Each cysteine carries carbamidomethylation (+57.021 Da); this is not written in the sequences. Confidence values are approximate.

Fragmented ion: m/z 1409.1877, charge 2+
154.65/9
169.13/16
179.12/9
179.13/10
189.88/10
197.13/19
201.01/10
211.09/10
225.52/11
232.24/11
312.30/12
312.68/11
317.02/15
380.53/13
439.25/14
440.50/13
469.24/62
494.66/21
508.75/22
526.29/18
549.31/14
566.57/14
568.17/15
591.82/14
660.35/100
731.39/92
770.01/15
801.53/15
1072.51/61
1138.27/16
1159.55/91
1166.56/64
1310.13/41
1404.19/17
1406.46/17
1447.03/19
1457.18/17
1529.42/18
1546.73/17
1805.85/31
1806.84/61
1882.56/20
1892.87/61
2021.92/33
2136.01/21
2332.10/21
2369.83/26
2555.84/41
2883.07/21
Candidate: SLGTGAPVIESPYGESISPEDAPESISK - 0.90
PTMs: none
Precursor mass error: +0.2 ppm
Explained intensity: 50%
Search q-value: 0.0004
Source protein: Cleavage stimulation factor subunit 2 (Cstf2, Q8BIQ5)
Residues the ladder does not order: S1-I9, P12-I17, P19-D21, P23-K28
Assigned peaks: 660.35 [y6], 731.39 [y7], 1072.51 [y10], 1159.55 [y11], 1805.85 [y17], 1892.87 [y18], 2021.92 [y19], 469.24 [b6-H2O], 169.13 [PV-CO internal], 197.13 [PV internal], 439.25 [PVIE internal], 526.29 [PVIES internal], 1806.84 [y17 13C]

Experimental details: Species sampled: Mus musculus. The sample: material: RNA pull-down eluate from differentiated neuronal cell lysate; extract: desthiobiotinylated RNA affinity purification. Digestion was done with trypsin. Instrument of acquisition: Q Exactive HF. Multiply charged fragments may be listed at their singly charged m/z, since the data were charge-deconvoluted.